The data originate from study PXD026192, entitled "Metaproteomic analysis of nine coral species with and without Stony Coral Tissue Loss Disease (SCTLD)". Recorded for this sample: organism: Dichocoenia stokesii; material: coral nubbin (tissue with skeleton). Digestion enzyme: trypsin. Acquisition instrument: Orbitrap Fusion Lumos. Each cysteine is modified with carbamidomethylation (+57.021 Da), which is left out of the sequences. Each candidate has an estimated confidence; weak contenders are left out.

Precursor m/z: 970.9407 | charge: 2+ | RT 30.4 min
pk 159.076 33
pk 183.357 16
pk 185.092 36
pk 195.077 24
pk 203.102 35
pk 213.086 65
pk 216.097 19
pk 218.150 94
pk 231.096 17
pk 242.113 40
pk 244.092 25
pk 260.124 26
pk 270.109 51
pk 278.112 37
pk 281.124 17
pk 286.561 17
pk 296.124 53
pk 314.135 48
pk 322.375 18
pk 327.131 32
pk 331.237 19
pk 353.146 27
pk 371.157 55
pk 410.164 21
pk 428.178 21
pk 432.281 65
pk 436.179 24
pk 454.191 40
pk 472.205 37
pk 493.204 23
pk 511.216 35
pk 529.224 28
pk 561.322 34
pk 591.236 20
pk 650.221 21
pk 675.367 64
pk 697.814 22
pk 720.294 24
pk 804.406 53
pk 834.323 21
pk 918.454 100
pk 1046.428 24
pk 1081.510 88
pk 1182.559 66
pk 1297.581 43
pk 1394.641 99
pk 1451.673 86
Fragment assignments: internal TG (159.076) | a_2 (203.102) | b_2-H2O (213.086) | internal GTG (216.097) | y_2 (218.150) | b_2 (231.096) | internal TTG-H2O (242.113) | internal NE (244.092) | internal TTG (260.124) | internal GPN(deam) (270.109) | internal YN (278.112) | b_3-H2O (314.135) | y_3 (331.237) | b_4-H2O (371.157) | y_4 (432.281) | b_5-H2O (472.205) | b_6-H2O (529.224) | y_5 (561.322) | internal PN(deam)TYN (591.236) | y_6 (675.367) | y_12++ (697.814) | y_7 (804.406) | y_8 (918.454) | y_9 (1081.510) | y_10 (1182.559) | y_11 (1297.581) | y_12 (1394.641) | y_13 (1451.673)
Likeliest peptide: ETTGTGPN(deam)TYNENETIAK, 98%
Formula: C80H125N21O35 | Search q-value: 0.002 | Measured neutral mass: 1939.867 Da | Order taken from the database: E1-T2, T3-T5, A17-K18